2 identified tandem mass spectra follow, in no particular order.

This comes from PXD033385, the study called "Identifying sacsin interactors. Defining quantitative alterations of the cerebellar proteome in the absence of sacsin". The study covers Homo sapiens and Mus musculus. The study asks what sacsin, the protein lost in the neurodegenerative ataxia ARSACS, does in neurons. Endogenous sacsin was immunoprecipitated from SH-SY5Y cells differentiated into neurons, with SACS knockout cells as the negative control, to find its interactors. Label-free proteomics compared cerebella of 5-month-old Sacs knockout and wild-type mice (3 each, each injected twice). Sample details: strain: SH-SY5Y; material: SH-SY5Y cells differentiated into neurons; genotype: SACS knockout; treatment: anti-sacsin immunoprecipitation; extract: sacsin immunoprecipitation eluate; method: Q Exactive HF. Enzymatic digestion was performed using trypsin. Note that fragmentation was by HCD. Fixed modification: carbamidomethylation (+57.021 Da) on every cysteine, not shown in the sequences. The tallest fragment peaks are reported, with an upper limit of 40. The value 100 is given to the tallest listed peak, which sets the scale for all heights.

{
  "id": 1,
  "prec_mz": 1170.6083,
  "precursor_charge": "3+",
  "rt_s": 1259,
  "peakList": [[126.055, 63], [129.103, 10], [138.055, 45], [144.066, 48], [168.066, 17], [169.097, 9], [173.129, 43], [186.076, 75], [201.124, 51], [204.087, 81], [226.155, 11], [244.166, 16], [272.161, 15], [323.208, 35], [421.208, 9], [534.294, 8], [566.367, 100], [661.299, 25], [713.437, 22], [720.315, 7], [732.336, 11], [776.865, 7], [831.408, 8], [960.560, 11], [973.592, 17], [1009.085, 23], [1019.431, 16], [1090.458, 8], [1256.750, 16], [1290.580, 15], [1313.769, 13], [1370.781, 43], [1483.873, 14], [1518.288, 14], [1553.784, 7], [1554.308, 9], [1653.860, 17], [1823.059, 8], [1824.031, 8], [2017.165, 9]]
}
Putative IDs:
1) TVAPSTCSKPTCPPPELLGGPSVFIFPPKPK with O-linked sugar of composition HexNAc1 (+203.079 Da) (unlocalised) | 90%
Explained peaks: 129.103 -> y1-H2O, 138.055 -> HexNAc fragment oxonium, 144.066 -> HexNAc fragment oxonium, 168.066 -> HexNAc-2H2O oxonium, 169.097 -> int(AP), 173.129 -> a2, 186.076 -> HexNAc-H2O oxonium, 201.124 -> b2, 204.087 -> HexNAc oxonium, 226.155 -> y2-H2O, 244.166 -> y2, 272.161 -> b3, 323.208 -> int(PPK), 421.208 -> int(PPPE), 534.294 -> int(PPPEL), 566.367 -> y5, 661.299 -> int(PSTCSK), 713.437 -> y6, 960.560 -> y18²⁺, 973.592 -> y8, 1009.085 -> y19²⁺, 1256.750 -> y11, 1290.580 -> b12, 1313.769 -> y12, 1370.781 -> y13, 1483.873 -> y14, 1518.288 -> y28²⁺, 1653.860 -> Y0²⁺, 1823.059 -> y17, 2017.165 -> y19

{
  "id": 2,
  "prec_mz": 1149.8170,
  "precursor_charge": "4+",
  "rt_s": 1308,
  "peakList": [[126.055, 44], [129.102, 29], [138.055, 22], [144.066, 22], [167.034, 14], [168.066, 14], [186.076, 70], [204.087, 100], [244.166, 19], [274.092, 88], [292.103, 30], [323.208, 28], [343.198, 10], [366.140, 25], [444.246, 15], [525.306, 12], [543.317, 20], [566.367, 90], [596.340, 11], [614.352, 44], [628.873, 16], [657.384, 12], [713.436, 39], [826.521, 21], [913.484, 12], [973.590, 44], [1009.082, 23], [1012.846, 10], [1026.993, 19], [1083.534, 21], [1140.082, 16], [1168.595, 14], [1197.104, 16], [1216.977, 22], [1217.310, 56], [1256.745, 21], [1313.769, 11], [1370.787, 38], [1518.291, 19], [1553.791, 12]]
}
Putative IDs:
1) VDKTVAPSTCSKPTCPPPELLGGPSVFIFPPKPK + O-linked sugar of composition HexNAc1Hex1NeuAc2 (+947.323 Da) (site open) | 90%
Explained peaks: 129.102 -> y1-H2O, 138.055 -> HexNAc fragment oxonium, 144.066 -> HexNAc fragment oxonium, 168.066 -> HexNAc-2H2O oxonium, 186.076 -> HexNAc-H2O oxonium, 204.087 -> HexNAc oxonium, 244.166 -> y2, 274.092 -> NeuAc-H2O oxonium, 292.103 -> NeuAc oxonium, 323.208 -> int(PPK), 343.198 -> b3, 366.140 -> HexHexNAc oxonium, 444.246 -> b4, 525.306 -> b5-H2O, 543.317 -> b5, 566.367 -> y5, 596.340 -> b6-H2O, 614.352 -> b6, 628.873 -> y11²⁺, 657.384 -> y12²⁺, 713.436 -> y6, 826.521 -> y7, 973.590 -> y8, 1009.082 -> y19²⁺, 1026.993 -> b19²⁺, 1083.534 -> b20²⁺, 1140.082 -> b21²⁺, 1168.595 -> b22²⁺, 1197.104 -> b23²⁺, 1216.977 -> Y0³⁺, 1217.310 -> Y0³⁺ isotope, 1256.745 -> y11, 1313.769 -> y12, 1370.787 -> y13, 1518.291 -> y28²⁺